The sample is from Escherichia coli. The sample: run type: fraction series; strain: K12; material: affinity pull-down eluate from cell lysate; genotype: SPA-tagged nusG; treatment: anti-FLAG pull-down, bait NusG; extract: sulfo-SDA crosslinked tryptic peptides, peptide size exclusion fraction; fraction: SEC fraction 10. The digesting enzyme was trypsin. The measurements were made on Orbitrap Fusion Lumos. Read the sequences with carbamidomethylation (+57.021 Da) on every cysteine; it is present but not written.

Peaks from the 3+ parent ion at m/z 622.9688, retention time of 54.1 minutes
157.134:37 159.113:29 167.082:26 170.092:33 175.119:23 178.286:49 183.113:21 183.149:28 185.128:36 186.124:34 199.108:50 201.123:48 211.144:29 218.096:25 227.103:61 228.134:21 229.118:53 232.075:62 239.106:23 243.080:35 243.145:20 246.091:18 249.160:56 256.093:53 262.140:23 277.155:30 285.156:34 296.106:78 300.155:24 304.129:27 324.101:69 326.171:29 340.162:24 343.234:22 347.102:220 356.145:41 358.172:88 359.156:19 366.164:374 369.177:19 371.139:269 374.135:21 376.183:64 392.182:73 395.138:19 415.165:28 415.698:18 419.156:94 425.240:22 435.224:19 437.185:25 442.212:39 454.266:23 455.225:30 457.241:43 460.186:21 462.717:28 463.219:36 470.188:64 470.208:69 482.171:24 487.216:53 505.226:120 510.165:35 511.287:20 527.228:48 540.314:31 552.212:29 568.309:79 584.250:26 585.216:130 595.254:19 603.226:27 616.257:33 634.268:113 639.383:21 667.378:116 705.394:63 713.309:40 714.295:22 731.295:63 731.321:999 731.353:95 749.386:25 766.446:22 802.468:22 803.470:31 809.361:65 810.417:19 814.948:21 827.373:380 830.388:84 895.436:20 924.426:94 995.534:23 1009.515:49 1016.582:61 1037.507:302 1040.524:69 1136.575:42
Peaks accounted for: 183.149 internal PL-CO, 186.124 internal GK, 199.108 internal PE-CO, 211.144 internal PL, 227.103 internal PE, 228.134 internal QV, 243.080 b2, 243.145 internal GGK, 262.140 y2, 285.156 internal QVG, 326.171 internal DPL, 356.145 internal PEE, 358.172 y3-H2O, 359.156 y3-NH3, 366.164 y6^2+, 371.139 b3, 376.183 y3, 415.698 y7^2+, 425.240 internal DPLV, 442.212 a4, 454.266 internal KDPL, 462.717 b9^2+, 470.188 internal PEEN, 470.208 b4, 487.216 y4-H2O, 505.226 y4, 527.228 b5, 584.250 b6, 585.216 internal PEEND, 616.257 y5-H2O, 634.268 y5, 713.309 y6-H2O, 714.295 y6-NH3, 731.321 y6, 809.361 b8-H2O, 827.373 b8, 830.388 y7, 924.426 b9, 1009.515 a10, 1037.507 b10, 1040.524 y9, 1136.575 b11
Candidates, best first:
1. [Gln->pyro-Glu]-QMQVGGKDPLVPEENDK [99%]
Calculated mass: 1865.8829 Da
Mass error: +0.9 ppm
Matched intensity: 64%
Backbone bonds with an ion: 13 of 16
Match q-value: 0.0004
From protein: DNA-directed RNA polymerase subunit omega (rpoZ, P0A802)
Taxon: Escherichia coli
Neutral mass: 1865.885 Da
Order not shown by the fragments: Q1-M2, K7-D8, D16-K17